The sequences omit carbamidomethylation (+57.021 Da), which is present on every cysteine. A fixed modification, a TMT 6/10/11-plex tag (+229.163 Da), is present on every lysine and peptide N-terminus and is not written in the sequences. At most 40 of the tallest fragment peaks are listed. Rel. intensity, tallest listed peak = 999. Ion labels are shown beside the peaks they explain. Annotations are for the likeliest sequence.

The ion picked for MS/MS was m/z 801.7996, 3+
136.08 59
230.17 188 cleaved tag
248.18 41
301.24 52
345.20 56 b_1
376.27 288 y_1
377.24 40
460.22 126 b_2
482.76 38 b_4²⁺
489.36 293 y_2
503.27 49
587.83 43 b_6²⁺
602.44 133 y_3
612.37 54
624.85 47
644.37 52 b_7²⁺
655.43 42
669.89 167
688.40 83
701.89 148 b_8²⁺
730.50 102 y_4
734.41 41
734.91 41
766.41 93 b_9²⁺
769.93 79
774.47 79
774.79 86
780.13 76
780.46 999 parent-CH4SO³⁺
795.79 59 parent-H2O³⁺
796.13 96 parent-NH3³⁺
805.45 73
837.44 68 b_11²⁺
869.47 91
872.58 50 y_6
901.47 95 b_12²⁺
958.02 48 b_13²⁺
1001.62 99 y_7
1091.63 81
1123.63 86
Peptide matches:
1) DDM[Oxidation]KPILDEAAQIIK: very high
Modified residues: oxidation on M3
Formula: C98[13C]12H186N21[15N]3O32S
Calculated mass: 2402.3699 Da
Precursor mass error: +2.9 ppm
Species: Oceanidesulfovibrio marinus
Precursor neutral mass: 2402.377 Da

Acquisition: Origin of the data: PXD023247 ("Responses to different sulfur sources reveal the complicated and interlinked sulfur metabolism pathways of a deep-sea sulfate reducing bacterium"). Biological source: Oceanidesulfovibrio marinus. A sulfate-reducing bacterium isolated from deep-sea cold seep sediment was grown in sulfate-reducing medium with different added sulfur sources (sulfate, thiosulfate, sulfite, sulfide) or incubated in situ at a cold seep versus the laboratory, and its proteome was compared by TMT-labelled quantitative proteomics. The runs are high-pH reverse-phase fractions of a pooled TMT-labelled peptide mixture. Recorded for this sample: run type: fraction series; strain: CS1; material: cells. Enzyme: trypsin. Fragmentation by HCD; spectra measured on Q Exactive Plus.